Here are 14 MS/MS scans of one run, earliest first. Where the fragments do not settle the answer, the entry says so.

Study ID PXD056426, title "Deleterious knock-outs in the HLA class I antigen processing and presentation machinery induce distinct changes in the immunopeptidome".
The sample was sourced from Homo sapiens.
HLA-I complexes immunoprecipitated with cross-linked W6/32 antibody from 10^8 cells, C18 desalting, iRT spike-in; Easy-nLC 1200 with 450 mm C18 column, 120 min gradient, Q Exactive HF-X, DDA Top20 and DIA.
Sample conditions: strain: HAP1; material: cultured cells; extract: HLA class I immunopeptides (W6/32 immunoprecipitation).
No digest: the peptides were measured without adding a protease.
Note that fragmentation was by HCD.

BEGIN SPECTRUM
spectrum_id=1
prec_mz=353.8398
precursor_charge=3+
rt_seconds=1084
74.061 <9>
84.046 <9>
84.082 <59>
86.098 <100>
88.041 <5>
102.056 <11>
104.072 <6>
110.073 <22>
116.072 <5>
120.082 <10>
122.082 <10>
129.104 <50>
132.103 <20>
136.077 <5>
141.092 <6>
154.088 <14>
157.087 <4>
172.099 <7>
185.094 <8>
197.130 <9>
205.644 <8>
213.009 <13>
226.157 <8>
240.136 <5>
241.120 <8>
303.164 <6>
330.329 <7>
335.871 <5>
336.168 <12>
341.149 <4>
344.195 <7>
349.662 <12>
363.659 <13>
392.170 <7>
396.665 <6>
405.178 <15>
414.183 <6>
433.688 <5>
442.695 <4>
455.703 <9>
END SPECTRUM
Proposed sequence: KEM[+15.9949]PSHCLV
P(correct): 0.45
Neutral mass: 1058.498 Da
Fragment annotation:
405.178 b3
363.659 b6(2+)
240.136 b2-18
241.120 b2-17
84.046 immonium E-18
84.082 immonium K-17
86.098 immonium L/I
102.056 immonium E
110.073 immonium H

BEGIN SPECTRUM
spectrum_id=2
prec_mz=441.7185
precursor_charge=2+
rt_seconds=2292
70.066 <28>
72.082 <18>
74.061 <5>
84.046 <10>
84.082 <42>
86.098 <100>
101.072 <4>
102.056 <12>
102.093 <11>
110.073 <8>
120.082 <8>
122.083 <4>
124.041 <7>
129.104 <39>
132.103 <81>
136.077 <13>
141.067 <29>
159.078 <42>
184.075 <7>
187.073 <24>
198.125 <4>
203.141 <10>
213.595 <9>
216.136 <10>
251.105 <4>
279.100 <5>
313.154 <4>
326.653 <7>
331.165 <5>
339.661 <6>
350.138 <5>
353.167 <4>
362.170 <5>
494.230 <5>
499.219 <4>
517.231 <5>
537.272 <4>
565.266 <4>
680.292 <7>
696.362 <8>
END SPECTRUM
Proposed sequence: GESKDYAL
P(correct): 0.85
Elemental formula: C38H59N9O15
Mass error: +10.6 ppm
Bond coverage: 4 of 7
Taxon: Homo sapiens
Neutral mass: 881.422 Da
Order not fixed by the main ion series: G1-E2, S3-D5
Fragment annotation:
132.103 y1
203.141 y2
696.362 y6
187.073 b2
517.231 b5
680.292 b6
499.219 b5-18
159.078 a2
198.125 internal SK-18
216.136 internal SK
251.105 internal DY-28
279.100 internal DY
313.154 internal SKD-18
331.165 internal SKD
350.138 internal DYA
494.230 internal SKDY
84.046 immonium E-18
84.082 immonium K-17
86.098 immonium L/I
102.056 immonium E
136.077 immonium Y

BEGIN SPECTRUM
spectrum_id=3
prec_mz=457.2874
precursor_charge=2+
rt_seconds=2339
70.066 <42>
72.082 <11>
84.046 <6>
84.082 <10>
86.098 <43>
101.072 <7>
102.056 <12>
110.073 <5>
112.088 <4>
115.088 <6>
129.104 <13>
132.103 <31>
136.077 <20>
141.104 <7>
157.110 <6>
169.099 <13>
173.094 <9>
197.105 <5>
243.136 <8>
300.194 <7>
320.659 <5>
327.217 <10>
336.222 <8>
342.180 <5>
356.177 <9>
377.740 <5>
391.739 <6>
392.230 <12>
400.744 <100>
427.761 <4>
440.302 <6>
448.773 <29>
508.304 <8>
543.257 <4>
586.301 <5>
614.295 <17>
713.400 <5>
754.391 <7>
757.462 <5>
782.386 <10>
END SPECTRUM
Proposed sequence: RALVGREL
P(correct): 0.90
Elemental formula: C39H72N14O11
Mass error: +10.7 ppm
Bond coverage: 4 of 7
Taxon: Homo sapiens
Neutral mass: 912.560 Da
Order not fixed by the main ion series: A2-V4, G5-R6
Fragment annotation:
132.103 y1
757.462 y7
440.302 b4
327.217 b6(2+)
391.739 b7(2+)
243.136 y2-18
448.773 precursor-17(2+)
72.082 immonium V
84.046 immonium E-18
86.098 immonium L/I
102.056 immonium E
112.088 immonium R-17

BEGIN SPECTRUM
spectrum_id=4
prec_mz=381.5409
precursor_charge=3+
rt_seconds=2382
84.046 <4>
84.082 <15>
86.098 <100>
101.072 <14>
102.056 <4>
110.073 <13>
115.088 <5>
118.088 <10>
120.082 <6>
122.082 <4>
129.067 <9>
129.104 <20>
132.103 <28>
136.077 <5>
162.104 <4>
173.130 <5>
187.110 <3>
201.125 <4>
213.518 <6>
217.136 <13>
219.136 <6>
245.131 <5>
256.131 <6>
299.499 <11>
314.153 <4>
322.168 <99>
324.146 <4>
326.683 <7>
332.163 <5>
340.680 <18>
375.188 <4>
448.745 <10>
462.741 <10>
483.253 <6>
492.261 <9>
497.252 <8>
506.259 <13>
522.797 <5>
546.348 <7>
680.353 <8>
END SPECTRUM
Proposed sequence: unassigned
Neutral mass: 1141.601 Da

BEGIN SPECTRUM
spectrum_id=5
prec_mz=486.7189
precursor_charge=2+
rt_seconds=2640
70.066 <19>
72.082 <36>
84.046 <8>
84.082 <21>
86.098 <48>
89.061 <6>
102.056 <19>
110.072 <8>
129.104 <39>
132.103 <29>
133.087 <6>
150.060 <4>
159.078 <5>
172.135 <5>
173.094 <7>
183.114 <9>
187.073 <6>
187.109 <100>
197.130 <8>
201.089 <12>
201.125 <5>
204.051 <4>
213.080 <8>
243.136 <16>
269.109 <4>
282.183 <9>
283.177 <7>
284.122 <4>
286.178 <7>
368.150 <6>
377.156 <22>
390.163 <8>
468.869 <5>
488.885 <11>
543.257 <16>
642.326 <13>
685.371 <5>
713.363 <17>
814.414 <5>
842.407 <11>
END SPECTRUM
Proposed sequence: unassigned
Neutral mass: 971.423 Da

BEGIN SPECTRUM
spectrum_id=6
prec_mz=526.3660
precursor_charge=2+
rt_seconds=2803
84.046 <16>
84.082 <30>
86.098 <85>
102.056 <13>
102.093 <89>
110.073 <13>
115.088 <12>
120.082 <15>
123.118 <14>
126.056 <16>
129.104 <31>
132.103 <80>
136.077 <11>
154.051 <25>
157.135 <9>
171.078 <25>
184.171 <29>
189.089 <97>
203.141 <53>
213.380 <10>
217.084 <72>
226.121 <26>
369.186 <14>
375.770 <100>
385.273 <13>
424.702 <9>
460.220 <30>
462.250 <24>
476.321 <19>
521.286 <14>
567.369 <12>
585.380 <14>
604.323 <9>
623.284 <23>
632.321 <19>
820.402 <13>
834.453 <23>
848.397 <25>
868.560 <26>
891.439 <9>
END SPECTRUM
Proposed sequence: no confident match
Neutral mass: 1050.717 Da

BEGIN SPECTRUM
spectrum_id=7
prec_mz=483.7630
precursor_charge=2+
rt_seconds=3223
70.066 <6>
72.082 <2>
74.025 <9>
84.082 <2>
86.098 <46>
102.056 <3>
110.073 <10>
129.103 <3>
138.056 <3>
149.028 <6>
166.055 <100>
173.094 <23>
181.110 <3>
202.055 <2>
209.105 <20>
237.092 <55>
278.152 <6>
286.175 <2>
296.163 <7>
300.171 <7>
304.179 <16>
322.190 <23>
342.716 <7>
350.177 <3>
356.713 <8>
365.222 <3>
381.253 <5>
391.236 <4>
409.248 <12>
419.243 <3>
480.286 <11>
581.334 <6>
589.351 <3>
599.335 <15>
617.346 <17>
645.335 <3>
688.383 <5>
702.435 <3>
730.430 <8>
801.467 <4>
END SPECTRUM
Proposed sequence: HAIPPTLAM[+15.9949]
P(correct): 0.95
Elemental formula: C43H71N11O12S
Mass error: +11.4 ppm
Bond coverage: 6 of 8
Taxon: Homo sapiens
Neutral mass: 965.511 Da
Order not fixed by the main ion series: H1-A2, P5-T6
Fragment annotation:
166.055 y1
237.092 y2
350.177 y3
645.335 y6
209.105 b2
322.190 b3
419.243 b4
617.346 b6
730.430 b7
801.467 b8
102.056 y1-64
173.094 y2-64
286.175 y3-64
581.334 y6-64
304.179 b3-18
599.335 b6-18
300.171 b6-18(2+)
356.713 b7-18(2+)
181.110 a2
589.351 a6
702.435 a7
278.152 internal PPT-18
296.163 internal PPT
409.248 internal IPPT
480.286 internal PPTLA
70.066 immonium P
86.098 immonium L/I
110.073 immonium H

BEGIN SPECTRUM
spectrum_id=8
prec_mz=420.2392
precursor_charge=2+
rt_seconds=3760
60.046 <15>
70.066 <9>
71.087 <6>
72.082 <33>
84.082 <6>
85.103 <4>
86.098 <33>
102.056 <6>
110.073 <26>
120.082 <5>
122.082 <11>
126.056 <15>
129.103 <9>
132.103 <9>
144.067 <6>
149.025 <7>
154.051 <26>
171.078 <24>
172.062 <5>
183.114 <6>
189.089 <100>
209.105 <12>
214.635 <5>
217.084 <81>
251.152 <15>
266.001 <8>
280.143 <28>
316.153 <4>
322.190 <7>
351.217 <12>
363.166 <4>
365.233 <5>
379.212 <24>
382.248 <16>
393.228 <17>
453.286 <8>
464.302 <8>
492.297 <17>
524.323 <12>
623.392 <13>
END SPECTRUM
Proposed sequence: SEVAAHLL
P(correct): 0.90
Elemental formula: C37H62N10O12
Mass error: +10.7 ppm
Bond coverage: 5 of 7
Taxon: Homo sapiens
Neutral mass: 838.464 Da
Order not fixed by the main ion series: S1-E2, H6-L7
Fragment annotation:
132.103 y1
382.248 y3
453.286 y4
524.323 y5
623.392 y6
217.084 b2
316.153 b3
60.046 a1
189.089 a2
209.105 internal AH
251.152 internal HL
280.143 internal AAH
322.190 internal AHL
379.212 internal VAAH
393.228 internal AAHL
72.082 immonium V
86.098 immonium L/I
102.056 immonium E
110.073 immonium H

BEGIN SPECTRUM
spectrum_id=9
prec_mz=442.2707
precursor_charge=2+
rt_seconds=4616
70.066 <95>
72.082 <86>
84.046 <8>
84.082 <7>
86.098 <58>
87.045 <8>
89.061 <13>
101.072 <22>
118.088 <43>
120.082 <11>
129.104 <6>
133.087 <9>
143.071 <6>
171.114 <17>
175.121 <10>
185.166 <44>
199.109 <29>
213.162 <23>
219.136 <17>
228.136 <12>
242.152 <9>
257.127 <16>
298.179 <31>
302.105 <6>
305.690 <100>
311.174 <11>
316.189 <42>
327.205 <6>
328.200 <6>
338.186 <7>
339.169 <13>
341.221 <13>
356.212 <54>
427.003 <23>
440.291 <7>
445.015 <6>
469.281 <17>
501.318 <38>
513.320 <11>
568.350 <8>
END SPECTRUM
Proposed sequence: VLQGAVPTV
P(correct): 0.95
Elemental formula: C40H70N10O12
Mass error: +10.6 ppm
Bond coverage: 6 of 8
Taxon: Homo sapiens
Neutral mass: 882.527 Da
Order not fixed by the main ion series: V1-L2, G4-A5
Fragment annotation:
118.088 y1
219.136 y2
316.189 y3
213.162 b2
341.221 b3
469.281 b5
568.350 b6
298.179 y3-18
185.166 a2
171.114 internal AV
199.109 internal PT
228.136 internal GAV
242.152 internal LQ
257.127 internal QGA
70.066 immonium P
72.082 immonium V
84.046 immonium Q-17
86.098 immonium L/I
101.072 immonium Q

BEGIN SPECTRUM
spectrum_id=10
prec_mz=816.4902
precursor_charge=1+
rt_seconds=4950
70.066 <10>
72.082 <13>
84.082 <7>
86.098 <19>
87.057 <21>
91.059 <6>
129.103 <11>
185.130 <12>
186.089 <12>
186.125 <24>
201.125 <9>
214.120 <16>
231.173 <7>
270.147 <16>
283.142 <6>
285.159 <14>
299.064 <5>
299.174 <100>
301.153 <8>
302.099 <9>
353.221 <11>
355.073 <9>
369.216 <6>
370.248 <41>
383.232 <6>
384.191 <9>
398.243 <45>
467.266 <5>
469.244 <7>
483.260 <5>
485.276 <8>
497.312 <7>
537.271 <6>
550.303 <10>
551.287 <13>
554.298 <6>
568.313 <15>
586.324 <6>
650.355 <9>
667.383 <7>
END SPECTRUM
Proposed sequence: LANVSTVL
P(correct): 0.95
Elemental formula: C36H65N9O12
Mass error: +9.4 ppm
Bond coverage: 5 of 7
Taxon: Bos taurus
Neutral mass: 815.483 Da
Order not fixed by the main ion series: L1-A2, V7-L8
Fragment annotation:
231.173 y2
185.130 b2
299.174 b3
398.243 b4
485.276 b5
586.324 b6
467.266 b5-18
568.313 b6-18
667.383 b7-18
370.248 a4
186.089 internal AN
186.125 internal NV-28
201.125 internal TV
214.120 internal NV
283.142 internal NVS-18
285.159 internal ANV
301.153 internal NVS
72.082 immonium V
86.098 immonium L/I
87.057 immonium N

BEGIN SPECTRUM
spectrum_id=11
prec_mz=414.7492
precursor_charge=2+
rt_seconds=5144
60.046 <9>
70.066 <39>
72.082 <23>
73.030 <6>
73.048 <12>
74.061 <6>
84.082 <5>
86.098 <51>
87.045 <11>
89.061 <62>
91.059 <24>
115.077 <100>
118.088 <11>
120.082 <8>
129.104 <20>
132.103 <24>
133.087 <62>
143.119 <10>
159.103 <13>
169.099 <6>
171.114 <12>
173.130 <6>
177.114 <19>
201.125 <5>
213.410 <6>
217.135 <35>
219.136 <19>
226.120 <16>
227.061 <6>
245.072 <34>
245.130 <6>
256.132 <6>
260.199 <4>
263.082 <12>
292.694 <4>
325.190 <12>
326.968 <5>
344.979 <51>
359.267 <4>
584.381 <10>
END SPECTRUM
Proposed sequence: no reliable match
Neutral mass: 827.484 Da

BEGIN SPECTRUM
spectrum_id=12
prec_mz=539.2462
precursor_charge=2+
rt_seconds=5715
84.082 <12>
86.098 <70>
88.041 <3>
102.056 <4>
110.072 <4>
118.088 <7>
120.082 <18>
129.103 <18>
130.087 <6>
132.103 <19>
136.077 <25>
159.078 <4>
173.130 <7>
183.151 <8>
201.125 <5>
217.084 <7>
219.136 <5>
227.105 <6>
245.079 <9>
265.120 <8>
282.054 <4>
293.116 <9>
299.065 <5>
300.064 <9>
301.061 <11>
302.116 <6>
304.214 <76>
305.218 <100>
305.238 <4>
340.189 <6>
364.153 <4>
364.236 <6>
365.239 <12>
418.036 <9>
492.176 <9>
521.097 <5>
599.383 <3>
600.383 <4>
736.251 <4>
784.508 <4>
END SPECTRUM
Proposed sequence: none found
Neutral mass: 1076.478 Da

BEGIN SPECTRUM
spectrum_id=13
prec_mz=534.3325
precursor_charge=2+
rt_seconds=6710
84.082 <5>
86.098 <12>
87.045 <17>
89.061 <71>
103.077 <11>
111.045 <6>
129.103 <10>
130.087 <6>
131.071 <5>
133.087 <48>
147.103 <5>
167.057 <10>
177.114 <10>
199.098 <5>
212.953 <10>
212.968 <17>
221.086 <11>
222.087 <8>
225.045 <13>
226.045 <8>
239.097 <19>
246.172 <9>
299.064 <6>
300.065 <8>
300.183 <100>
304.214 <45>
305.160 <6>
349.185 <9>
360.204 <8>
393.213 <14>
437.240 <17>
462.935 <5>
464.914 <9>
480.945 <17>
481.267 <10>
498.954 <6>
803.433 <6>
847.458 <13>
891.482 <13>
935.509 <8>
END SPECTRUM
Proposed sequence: KSRGLGKGHK
P(correct): 0.15
Could also be: SVIIQNLPAL (confidence 0.10)
More than one peptide fits the precursor and some of the fragments.
Neutral mass: 1066.650 Da
Fragment annotation (first sequence):
300.183 b6(2+)
129.103 y1-18
130.087 y1-17
84.082 immonium K-17
86.098 immonium L/I

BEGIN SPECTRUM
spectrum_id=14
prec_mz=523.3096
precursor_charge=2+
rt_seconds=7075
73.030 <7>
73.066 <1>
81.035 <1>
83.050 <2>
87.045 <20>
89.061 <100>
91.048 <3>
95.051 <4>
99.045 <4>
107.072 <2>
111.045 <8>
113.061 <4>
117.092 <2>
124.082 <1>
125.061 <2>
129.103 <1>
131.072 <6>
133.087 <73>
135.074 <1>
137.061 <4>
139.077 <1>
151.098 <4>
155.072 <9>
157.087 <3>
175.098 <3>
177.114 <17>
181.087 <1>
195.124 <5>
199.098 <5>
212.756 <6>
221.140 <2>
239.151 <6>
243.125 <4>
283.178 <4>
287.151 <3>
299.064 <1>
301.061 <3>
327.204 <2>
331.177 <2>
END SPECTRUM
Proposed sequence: no peptide assigned
Neutral mass: 1044.605 Da